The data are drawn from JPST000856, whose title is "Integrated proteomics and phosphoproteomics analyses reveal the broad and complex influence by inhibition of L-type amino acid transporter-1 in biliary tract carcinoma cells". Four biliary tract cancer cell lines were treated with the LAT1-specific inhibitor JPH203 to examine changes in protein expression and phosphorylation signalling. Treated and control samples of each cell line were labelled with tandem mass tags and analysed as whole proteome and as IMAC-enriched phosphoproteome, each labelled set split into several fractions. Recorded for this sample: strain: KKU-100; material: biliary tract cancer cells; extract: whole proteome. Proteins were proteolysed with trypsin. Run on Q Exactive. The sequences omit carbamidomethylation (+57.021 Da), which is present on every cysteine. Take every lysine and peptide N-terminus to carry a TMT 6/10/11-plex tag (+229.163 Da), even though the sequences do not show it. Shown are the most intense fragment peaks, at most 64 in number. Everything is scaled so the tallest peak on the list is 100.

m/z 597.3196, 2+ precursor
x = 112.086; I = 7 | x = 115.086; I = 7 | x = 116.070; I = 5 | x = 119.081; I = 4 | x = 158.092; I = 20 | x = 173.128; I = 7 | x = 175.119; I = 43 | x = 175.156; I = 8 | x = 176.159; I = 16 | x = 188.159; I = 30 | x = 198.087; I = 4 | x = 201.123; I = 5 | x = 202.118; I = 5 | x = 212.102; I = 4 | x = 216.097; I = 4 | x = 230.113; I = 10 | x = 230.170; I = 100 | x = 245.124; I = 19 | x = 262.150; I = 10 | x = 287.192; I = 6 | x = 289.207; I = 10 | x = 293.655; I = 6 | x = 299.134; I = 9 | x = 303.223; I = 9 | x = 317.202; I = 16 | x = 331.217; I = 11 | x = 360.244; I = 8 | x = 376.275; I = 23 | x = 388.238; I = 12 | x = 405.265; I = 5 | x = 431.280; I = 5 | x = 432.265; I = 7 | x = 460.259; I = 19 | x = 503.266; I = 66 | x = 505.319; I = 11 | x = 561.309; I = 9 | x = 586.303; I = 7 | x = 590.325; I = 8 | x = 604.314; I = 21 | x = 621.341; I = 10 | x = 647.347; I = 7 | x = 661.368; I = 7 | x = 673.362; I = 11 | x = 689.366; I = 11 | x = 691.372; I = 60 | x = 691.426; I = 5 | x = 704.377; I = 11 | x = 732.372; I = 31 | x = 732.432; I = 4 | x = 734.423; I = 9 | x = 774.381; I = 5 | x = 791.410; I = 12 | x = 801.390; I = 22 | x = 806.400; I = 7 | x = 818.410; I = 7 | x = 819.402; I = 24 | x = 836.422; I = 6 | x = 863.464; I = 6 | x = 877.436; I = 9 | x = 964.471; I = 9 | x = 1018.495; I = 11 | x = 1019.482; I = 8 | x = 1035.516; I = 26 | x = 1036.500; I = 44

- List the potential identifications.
  SADTQSISR 0.99

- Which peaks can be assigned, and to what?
  R-NH3 immonium 112.086, y1-NH3 158.092, int SI-CO 173.128, y1 175.119, int QS-H2O 198.087, int SI 201.123, int TQ-CO 202.118, int TQ-H2O 212.102, int QS 216.097, int TQ 230.113, intact tag 230.170, y2-NH3 245.124, y2 262.150, a1 289.207, b1 317.202, a2 360.244, b2 388.238, b3 503.266, b4-H2O 586.303, y5 590.325, b4 604.314, y6-H2O 673.362, y6 691.372, a5 704.377, b5 732.372, a6 791.410, b6-H2O 801.390, y7 806.400, b6 819.402, y8 877.436

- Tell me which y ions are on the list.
  y1, y2, y5, y6, y7 and y8.

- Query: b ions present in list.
  b1, b2, b3, b4, b5 and b6.